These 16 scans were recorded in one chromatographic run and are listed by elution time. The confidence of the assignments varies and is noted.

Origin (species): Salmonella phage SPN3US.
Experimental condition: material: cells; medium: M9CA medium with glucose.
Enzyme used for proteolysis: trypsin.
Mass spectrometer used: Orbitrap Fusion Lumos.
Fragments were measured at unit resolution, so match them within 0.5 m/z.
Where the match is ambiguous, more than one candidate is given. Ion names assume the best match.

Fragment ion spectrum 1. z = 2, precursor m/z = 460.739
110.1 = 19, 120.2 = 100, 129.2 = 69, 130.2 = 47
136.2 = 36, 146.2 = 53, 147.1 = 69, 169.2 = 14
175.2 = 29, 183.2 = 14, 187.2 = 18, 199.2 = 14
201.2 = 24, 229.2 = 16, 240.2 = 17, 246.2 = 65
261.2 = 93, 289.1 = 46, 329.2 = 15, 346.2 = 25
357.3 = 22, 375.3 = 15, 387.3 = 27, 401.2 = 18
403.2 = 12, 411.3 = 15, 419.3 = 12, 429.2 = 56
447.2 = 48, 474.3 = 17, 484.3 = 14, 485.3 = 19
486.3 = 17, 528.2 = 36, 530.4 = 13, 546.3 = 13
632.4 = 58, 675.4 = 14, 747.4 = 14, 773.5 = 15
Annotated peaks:
m/z 120.2: Imm-F
m/z 129.2: y1-H2O
m/z 146.2: a1
m/z 147.1: y1
m/z 229.2: y2-NH3
m/z 246.2: y2
m/z 261.2: a2
m/z 289.1: b2
m/z 346.2: b3
m/z 357.3: y3-H2O
m/z 375.3: y3
m/z 429.2: b4-H2O
m/z 447.2: b4
m/z 474.3: y4
m/z 546.3: b5
m/z 632.4: y6
m/z 675.4: b6
m/z 747.4: y7
Best candidate: (+26)-FDGTVEVK
Confidence: 0.90

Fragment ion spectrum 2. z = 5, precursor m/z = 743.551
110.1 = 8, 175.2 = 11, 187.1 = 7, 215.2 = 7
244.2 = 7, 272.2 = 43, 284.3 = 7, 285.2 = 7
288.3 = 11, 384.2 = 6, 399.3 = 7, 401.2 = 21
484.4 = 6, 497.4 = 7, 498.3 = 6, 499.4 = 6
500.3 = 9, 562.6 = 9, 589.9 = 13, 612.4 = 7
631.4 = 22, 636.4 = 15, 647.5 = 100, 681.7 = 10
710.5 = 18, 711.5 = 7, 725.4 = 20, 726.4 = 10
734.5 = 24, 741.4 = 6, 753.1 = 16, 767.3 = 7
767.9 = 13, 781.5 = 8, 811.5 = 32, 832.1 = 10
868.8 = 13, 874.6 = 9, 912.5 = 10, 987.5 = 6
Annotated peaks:
m/z 175.2: y1
m/z 272.2: y2
m/z 384.2: y3-NH3
m/z 401.2: y3
m/z 499.4: y4-NH3
m/z 589.9: b10(2+)
m/z 631.4: y11(2+) or b17(3+)
m/z 647.5: b11(2+)
m/z 710.5: y13(2+)
m/z 753.1: b13(2+)
m/z 767.9: y14(2+)
m/z 781.5: b14(2+)
m/z 811.5: y15(2+)
m/z 832.1: b15(2+)
m/z 868.8: y16(2+) or y7
m/z 912.5: y17(2+)
Best candidate: REVRPPAGWEDPNGTNNSDSN(deam)GTPQAPRPVDEPR
Confidence: 0.85
Competing matches: another sequence or form, 0.15

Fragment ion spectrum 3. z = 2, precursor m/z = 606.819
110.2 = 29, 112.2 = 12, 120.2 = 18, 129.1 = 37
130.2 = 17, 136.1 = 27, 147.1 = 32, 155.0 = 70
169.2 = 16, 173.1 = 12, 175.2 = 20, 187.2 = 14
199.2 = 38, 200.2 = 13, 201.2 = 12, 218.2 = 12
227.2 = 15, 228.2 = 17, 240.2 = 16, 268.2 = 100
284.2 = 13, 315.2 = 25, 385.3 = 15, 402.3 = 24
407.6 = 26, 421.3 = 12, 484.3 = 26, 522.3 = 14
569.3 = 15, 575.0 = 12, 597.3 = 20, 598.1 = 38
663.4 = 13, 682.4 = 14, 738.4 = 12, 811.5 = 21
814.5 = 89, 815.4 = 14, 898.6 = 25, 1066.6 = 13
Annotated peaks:
m/z 129.1: y1-H2O
m/z 147.1: y1
m/z 155.0: b2
m/z 218.2: y2
m/z 240.2: a3
m/z 268.2: b3
m/z 385.3: y4-NH3
m/z 402.3: y4
m/z 598.1: precursor-H2O(2+)
m/z 682.4: b7
m/z 811.5: b8
m/z 814.5: y8
m/z 815.4: y8 M+1
m/z 1066.6: b11
Best candidate: (+26)-AGLMPADEAIAK
Confidence: 0.85
Competing matches: another sequence or form, 0.15

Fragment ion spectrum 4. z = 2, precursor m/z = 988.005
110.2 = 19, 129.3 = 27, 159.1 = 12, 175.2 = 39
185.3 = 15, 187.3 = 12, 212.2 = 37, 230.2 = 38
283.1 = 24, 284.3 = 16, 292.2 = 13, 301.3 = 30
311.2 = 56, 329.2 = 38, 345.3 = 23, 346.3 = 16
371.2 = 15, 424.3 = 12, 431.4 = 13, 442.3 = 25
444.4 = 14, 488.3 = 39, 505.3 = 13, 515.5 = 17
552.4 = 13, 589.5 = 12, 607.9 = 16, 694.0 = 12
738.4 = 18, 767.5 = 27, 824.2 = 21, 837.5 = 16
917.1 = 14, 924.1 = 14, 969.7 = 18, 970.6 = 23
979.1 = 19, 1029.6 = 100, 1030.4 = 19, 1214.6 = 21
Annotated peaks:
m/z 175.2: y1
m/z 212.2: b3-H2O
m/z 230.2: b3
m/z 301.3: a4
m/z 311.2: b4-H2O
m/z 329.2: b4
m/z 424.3: b5-H2O
m/z 442.3: b5
m/z 552.4: y4
m/z 589.5: b6
m/z 607.9: y10(2+)
m/z 694.0: y12(2+)
m/z 738.4: y6
m/z 767.5: y13(2+)
m/z 824.2: y14(2+)
m/z 917.1: y16(2+)
m/z 979.1: precursor-H2O(2+)
m/z 1029.6: y8
m/z 1030.4: y8 M+1
m/z 1214.6: y10
Best candidate: AASVIFGDGKPH(cam)SVTFER
Confidence: 0.70
Competing matches: another sequence or form, 0.30

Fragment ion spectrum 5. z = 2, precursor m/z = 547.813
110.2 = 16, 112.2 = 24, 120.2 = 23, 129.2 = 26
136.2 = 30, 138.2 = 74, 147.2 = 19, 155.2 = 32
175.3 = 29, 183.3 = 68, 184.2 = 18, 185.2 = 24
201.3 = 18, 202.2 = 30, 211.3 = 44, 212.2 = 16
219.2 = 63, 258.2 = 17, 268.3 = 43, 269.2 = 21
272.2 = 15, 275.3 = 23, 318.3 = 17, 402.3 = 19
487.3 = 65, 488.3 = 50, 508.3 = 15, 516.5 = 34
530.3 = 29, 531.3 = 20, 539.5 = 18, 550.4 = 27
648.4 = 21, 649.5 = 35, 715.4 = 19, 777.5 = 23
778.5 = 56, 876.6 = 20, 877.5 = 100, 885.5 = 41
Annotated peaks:
m/z 112.2: a1
m/z 129.2: y1-H2O
m/z 147.2: y1
m/z 183.3: a2
m/z 211.3: b2
m/z 258.2: y2-NH3
m/z 268.3: b3
m/z 275.3: y2
m/z 487.3: y4
Best candidate: (+26)-IAGINIPDQK
Confidence: 0.85
Competing matches: another sequence or form, 0.15

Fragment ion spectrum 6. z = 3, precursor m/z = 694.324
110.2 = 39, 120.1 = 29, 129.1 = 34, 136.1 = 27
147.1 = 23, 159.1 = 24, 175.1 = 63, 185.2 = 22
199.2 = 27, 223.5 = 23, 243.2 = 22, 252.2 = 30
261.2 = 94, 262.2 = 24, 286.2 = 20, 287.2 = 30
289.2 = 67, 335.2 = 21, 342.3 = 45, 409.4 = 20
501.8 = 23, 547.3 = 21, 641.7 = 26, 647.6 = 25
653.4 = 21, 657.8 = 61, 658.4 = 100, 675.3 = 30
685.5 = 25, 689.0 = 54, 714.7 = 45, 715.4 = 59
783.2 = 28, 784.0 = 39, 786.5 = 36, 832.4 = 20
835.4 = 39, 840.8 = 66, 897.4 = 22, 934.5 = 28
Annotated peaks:
m/z 110.2: Imm-H
m/z 120.1: Imm-F
m/z 159.1: Imm-W
m/z 175.1: y1
m/z 223.5: y3(2+)
m/z 261.2: a2
m/z 289.2: b2
m/z 335.2: y8(3+)
m/z 501.8: y8(2+)
m/z 647.6: y16(3+)
m/z 653.4: b5
m/z 657.8: y11(2+)
m/z 714.7: y12(2+)
m/z 783.2: y13(2+)
m/z 840.8: y14(2+)
m/z 897.4: y15(2+)
Best candidate: (+26)-DFLNHNPTNPSWADRDR
Confidence: 0.80
Competing matches: another sequence or form, 0.20

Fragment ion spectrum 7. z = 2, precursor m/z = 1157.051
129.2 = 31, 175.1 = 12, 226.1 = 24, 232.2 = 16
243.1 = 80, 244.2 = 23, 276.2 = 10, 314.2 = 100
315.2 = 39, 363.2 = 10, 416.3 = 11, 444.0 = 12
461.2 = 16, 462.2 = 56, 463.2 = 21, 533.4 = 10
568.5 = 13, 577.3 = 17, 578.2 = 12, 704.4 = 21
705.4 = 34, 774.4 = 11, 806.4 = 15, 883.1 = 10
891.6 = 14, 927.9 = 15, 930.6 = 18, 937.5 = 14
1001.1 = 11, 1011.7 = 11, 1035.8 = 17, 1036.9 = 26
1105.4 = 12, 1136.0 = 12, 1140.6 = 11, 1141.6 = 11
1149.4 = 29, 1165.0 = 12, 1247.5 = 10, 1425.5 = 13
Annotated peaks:
m/z 175.1: y1
m/z 226.1: b2-NH3
m/z 232.2: y2
m/z 243.1: b2
m/z 314.2: b3
m/z 461.2: b4
m/z 462.2: y4
m/z 463.2: y4 M+1
m/z 577.3: y5
m/z 704.4: b6
m/z 705.4: y6
Best candidate: NQAFKN(deam)GEFIEVTEKDTEGR
Confidence: 0.40
Competing matches: another sequence or form, 0.60

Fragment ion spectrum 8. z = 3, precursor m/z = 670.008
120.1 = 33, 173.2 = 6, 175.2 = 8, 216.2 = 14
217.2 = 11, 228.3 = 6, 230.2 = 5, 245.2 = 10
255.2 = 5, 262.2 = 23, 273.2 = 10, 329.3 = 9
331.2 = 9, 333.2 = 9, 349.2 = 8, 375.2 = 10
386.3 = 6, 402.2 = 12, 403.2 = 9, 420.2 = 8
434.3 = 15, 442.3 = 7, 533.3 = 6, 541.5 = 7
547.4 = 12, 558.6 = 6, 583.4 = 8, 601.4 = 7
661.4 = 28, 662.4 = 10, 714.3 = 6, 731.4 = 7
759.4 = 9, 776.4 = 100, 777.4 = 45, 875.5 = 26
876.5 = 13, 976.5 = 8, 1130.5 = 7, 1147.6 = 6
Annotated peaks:
m/z 120.1: Imm-F
m/z 175.2: y1
m/z 228.3: y2-H2O
m/z 245.2: b2-NH3
m/z 262.2: b2
m/z 331.2: b3-H2O or y6(2+)
m/z 333.2: y3
m/z 349.2: b3
m/z 402.2: b4-H2O
m/z 420.2: b4
m/z 434.3: y4
m/z 533.3: b5
m/z 547.4: y5
m/z 661.4: y6
m/z 662.4: y6 M+1
m/z 759.4: y7-NH3
m/z 776.4: y7
m/z 777.4: y7 M+1
m/z 875.5: y8
m/z 876.5: y8 M+1
m/z 976.5: y9
m/z 1130.5: y11-NH3
m/z 1147.6: y11
Best candidate: FNSAITNLGNTVN(deam)NLTSAR
Confidence: 0.75
Competing matches: FNSAITNLGNTVNN(deam)LTSAR, 0.25
Positional isomers that this scan does not fully resolve.

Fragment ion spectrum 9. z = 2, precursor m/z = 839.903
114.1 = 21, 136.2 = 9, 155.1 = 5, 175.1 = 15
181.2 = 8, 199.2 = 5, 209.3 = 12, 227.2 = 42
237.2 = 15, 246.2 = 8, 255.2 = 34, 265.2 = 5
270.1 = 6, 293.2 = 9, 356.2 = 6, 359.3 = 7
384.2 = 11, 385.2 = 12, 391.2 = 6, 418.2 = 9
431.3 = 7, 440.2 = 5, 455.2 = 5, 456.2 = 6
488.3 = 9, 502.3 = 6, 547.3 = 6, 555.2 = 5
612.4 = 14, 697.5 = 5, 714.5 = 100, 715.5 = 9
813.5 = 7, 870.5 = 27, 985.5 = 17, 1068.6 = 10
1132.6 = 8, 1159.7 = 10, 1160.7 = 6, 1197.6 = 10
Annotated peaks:
m/z 114.1: a1
m/z 136.2: Imm-Y
m/z 175.1: y1
m/z 227.2: a2
m/z 237.2: b2-H2O
m/z 246.2: y2
m/z 255.2: b2
m/z 359.3: y3
m/z 418.2: b3
m/z 488.3: y4
m/z 547.3: b4
m/z 697.5: y6-NH3
m/z 714.5: y6
m/z 715.5: y6 M+1
m/z 813.5: y7
m/z 870.5: y8
m/z 985.5: y9
m/z 1132.6: y10
Best candidate: (ac)-VLYEM(ox)DGVPEELAR
Confidence: 0.85
Competing matches: another sequence or form, 0.15

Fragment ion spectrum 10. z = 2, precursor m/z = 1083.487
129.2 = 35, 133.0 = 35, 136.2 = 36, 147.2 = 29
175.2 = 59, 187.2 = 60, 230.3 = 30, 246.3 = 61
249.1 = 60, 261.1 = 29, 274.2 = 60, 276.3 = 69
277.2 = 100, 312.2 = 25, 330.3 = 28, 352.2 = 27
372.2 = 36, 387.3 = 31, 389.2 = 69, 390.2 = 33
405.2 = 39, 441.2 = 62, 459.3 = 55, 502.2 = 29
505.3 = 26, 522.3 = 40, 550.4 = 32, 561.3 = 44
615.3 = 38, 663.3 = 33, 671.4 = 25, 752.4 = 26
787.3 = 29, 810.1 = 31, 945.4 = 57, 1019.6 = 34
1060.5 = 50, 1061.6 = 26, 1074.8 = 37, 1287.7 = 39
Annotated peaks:
m/z 175.2: y1
m/z 249.1: a2
m/z 276.3: y2
m/z 277.2: b2
m/z 372.2: b3-H2O
m/z 405.2: y3
m/z 550.4: b4
m/z 561.3: y5
m/z 663.3: b5
m/z 752.4: y15(2+)
m/z 787.3: y7
m/z 945.4: y9
m/z 1060.5: y10
m/z 1061.6: y10 M+1
m/z 1074.8: precursor-H2O(2+)
m/z 1287.7: y13
Best candidate: EFIC(cam)IDTGGIDGTED(-h2o)GVETR
Confidence: 0.60
Competing matches: EFIC(cam)IDTGGIDGTE(-h2o)DGVETR, 0.20; EFIC(cam)IDTGGIDGT(-h2o)EDGVETR, 0.10; another sequence or form, 0.10
Positional isomers that this scan does not fully resolve.

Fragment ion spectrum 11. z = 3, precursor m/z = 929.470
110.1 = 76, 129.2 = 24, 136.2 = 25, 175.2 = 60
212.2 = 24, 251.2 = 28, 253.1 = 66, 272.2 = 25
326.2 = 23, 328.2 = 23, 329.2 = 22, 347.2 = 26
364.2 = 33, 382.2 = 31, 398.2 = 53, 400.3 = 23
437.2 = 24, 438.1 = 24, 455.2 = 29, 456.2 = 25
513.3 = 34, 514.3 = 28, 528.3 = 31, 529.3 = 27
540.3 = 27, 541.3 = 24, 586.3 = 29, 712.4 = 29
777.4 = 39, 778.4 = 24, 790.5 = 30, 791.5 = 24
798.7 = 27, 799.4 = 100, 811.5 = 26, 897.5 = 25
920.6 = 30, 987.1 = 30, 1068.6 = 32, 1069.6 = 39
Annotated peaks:
m/z 175.2: y1
m/z 272.2: y2
m/z 382.2: y4-H2O
m/z 400.3: y4
m/z 513.3: y5
m/z 811.5: y8
Best candidate: EAGAPEGAWTNLFISSDQVANIIAGPR at M+2
Confidence: 0.65
Competing matches: another sequence or form, 0.35

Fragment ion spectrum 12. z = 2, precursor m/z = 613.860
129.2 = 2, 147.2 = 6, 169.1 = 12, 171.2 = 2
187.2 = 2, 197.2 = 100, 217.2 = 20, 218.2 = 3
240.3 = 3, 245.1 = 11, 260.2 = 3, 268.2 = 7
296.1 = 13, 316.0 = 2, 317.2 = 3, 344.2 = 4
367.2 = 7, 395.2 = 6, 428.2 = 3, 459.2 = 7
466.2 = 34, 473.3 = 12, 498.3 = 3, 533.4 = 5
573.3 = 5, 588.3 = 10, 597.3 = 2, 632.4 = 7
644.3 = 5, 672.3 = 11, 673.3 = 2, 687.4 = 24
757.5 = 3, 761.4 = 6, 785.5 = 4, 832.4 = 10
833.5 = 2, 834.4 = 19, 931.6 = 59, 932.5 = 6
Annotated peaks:
m/z 147.2: y1
m/z 169.1: a2
m/z 197.2: b2
m/z 260.2: y2
m/z 268.2: a3
m/z 296.1: b3
m/z 344.2: y7(2+)
m/z 466.2: y9(2+)
m/z 473.3: y5
m/z 588.3: y6
m/z 687.4: y7
m/z 834.4: y8
m/z 931.6: y9
m/z 932.5: y9 M+1
Best candidate: (+26)-IGVPFVDGGVIK
Confidence: 0.85
Competing matches: another sequence or form, 0.15

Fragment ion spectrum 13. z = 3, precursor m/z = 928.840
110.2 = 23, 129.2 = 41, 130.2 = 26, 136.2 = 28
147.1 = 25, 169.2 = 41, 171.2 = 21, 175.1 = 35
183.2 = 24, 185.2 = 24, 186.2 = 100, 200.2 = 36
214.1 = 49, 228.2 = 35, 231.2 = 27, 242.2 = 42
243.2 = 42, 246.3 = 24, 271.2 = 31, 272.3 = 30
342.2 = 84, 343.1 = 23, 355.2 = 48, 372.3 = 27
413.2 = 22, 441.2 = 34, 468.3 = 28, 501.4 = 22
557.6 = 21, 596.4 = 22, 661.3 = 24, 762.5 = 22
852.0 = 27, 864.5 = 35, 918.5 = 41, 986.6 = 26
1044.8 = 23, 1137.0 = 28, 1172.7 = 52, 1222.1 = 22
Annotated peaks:
m/z 129.2: y1-H2O
m/z 147.1: y1
m/z 186.2: a2
m/z 214.1: b2
m/z 228.2: y2-H2O
m/z 246.3: y2
m/z 342.2: b3
m/z 413.2: a4
m/z 441.2: b4
m/z 661.3: y7
m/z 762.5: y8
m/z 918.5: y10
m/z 1044.8: y22(2+)
m/z 1137.0: y24(2+)
m/z 1172.7: y25(2+)
m/z 1222.1: y26(2+)
Best candidate: NVQVANADLTE(me)AKAALTAAGVTGTASVVK
Confidence: 0.20
Competing matches: NVQVANADLTEAK(me)AALTAAGVTGTASVVK, 0.10; another sequence or form, 0.70
Positional isomers that this scan does not fully resolve.

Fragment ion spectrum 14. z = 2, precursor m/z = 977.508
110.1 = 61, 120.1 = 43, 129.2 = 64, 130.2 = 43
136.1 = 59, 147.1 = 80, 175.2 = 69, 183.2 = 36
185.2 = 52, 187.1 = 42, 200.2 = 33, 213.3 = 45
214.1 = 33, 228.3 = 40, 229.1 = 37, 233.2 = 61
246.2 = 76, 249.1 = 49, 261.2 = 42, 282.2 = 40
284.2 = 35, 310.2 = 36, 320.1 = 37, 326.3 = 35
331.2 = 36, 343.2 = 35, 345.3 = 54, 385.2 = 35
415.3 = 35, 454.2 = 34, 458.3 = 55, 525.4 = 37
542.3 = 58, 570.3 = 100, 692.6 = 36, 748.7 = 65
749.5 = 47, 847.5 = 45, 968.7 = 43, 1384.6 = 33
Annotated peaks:
m/z 110.1: Imm-H
m/z 129.2: y1-H2O
m/z 147.1: y1
m/z 228.3: y2-H2O
m/z 233.2: a2
m/z 246.2: y2
m/z 261.2: b2
m/z 345.3: y3
m/z 415.3: b4-H2O
m/z 458.3: y4
m/z 542.3: a5
m/z 570.3: b5
m/z 847.5: y16(2+)
m/z 968.7: precursor-H2O(2+)
m/z 1384.6: y13
Best candidate: FLN(deam)GHPLDGAMLNDLVVK
Confidence: 0.85
Competing matches: another sequence or form, 0.15

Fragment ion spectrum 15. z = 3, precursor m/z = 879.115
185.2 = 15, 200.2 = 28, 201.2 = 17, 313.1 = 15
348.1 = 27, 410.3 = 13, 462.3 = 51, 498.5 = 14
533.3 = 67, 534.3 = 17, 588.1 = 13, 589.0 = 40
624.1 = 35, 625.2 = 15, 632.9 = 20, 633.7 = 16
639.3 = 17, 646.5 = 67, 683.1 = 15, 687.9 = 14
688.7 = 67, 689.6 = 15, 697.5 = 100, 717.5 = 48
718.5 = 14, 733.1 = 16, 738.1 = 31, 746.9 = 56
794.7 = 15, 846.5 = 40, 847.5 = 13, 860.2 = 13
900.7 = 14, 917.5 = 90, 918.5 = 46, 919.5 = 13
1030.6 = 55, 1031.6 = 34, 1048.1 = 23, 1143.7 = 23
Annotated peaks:
m/z 200.2: b2
m/z 313.1: b3
m/z 348.1: y3
m/z 410.3: b4-NH3
m/z 462.3: y4
m/z 533.3: y5
m/z 534.3: y5 M+1
m/z 624.1: b12-H2O(2+)
m/z 632.9: b12(2+)
m/z 646.5: y6
m/z 697.5: b13(2+)
m/z 717.5: y7
m/z 718.5: y7 M+1
m/z 738.1: b14-H2O(2+)
m/z 746.9: b14(2+)
m/z 794.7: b15-H2O(2+)
m/z 846.5: y8
m/z 847.5: y8 M+1
m/z 860.2: b16(2+)
m/z 917.5: y9
m/z 918.5: y9 M+1
m/z 1030.6: y10
m/z 1031.6: y10 M+1
m/z 1143.7: y11
Best candidate: QALNN(deam)GHTVEQAEVLLAEALANNSK
Confidence: 0.75
Competing matches: QALN(deam)NGHTVEQAEVLLAEALANNSK, 0.10; QALNNGHTVEQ(deam)AEVLLAEALANNSK, 0.05
Positional isomers that this scan does not fully resolve.

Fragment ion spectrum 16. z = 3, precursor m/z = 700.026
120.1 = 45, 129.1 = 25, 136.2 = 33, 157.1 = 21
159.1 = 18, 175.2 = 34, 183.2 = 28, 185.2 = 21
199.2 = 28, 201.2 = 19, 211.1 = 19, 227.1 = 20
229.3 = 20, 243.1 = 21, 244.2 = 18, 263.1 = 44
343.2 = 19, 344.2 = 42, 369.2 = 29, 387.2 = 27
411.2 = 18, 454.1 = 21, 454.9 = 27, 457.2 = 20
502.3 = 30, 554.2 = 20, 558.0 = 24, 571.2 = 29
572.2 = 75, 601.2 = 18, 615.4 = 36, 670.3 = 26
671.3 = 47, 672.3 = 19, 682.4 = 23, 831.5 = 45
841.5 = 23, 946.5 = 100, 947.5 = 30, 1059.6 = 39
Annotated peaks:
m/z 157.1: y1-H2O
m/z 175.2: y1
m/z 211.1: b2-H2O
m/z 229.3: b4(2+) or b2
m/z 344.2: b3
m/z 369.2: y3-H2O
m/z 387.2: y3
m/z 454.9: b9-H2O(2+)
m/z 457.2: b4
m/z 502.3: y4
m/z 554.2: b5-H2O
m/z 572.2: b5
m/z 615.4: y5
m/z 671.3: b6
m/z 672.3: b6 M+1
m/z 831.5: y7
m/z 946.5: y8
m/z 947.5: y8 M+1
m/z 1059.6: y9
Best candidate: (carb)-ANDIDVPSALIDSEIDVLR
Confidence: 0.90